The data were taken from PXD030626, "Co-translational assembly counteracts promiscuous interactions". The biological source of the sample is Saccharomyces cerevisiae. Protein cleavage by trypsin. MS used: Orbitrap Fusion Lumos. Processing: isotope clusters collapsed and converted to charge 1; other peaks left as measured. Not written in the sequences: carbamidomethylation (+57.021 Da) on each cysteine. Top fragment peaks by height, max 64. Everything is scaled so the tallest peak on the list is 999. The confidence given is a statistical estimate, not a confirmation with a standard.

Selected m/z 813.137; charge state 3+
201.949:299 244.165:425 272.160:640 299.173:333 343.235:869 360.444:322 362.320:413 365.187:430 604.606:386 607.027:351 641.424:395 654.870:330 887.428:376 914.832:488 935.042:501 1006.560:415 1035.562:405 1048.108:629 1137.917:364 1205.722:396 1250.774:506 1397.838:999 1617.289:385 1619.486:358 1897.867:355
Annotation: 343.235: y3 +PVK, 1250.774: y11, 1397.838: y12 +F, 272.160: b3 +SAL, 244.165: a3, 299.173: int. LAN
Matches: {"SALANLEDIIFEIEKPLVVPVK": "60%"}
Observed mass: 2436.389 Da